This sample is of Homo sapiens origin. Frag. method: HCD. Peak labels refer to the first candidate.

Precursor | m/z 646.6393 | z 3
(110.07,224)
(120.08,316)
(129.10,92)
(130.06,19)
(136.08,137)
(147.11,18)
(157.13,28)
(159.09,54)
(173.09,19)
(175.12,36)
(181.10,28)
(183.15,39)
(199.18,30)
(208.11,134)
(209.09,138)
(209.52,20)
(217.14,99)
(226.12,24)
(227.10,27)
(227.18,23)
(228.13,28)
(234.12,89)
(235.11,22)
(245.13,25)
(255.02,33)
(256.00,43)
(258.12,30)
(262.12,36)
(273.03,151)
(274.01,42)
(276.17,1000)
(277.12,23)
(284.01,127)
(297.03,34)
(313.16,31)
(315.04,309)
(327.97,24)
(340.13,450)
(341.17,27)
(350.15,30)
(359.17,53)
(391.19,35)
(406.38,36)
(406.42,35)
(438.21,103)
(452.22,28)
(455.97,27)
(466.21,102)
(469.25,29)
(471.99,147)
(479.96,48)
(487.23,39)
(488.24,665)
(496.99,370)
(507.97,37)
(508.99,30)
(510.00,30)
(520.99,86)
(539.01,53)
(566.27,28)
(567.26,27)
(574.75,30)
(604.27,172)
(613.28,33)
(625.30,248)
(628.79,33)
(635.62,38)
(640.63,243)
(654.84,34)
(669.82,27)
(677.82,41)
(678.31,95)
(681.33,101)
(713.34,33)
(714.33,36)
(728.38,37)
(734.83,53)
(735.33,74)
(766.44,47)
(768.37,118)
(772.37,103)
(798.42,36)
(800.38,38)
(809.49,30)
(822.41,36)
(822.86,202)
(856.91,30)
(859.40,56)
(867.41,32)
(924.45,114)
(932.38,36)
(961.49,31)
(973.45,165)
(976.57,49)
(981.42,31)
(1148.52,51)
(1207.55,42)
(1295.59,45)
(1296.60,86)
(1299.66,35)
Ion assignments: 175.12 (y1), 276.17 (y2), 391.19 (y3), 488.24 (y4), 625.30 (y5), 313.16 (y5 2+), 772.37 (y6), 859.40 (y7), 973.45 (y8), 487.23 (y8 2+), 1207.55 (y10), 604.27 (y10 2+), 677.82 (y11 2+), 734.83 (y12 2+), 226.12 (b2), 208.11 (b2-H2O), 209.09 (b2-NH3), 340.13 (b3-NH3), 566.27 (b5-H2O), 567.26 (b5-NH3), 713.34 (b6-H2O), 714.33 (b6-NH3), 800.38 (b7-H2O), 1148.52 (b10-H2O), 1295.59 (b11-H2O), 822.86 (b14-H2O 2+), 640.63 (parent-H2O 3+), 217.14 (int. ML-CO), 228.13 (int. LN), 234.12 (int. NF-CO), 235.11 (int. FS), 245.13 (int. ML), 262.12 (int. NF), 350.15 (int. HPD), 359.17 (int. MLN), 110.07 (imm. H), 120.08 (imm. F)
Leading candidate: QPMLNFSFNSFHPDTR
Posterior probability: 99%
Mods: none
Formula: C87H124N24O25S
Calculated monoisotopic mass: 1936.8890 Da
Mass error: +3.6 ppm
Matched intensity: 57%
Cleavages seen: 12 of 15
Organism: Homo sapiens
Measured neutral mass: 1936.896 Da
Stretches of unproven order: Q1-P2, M3-L4, S7-F8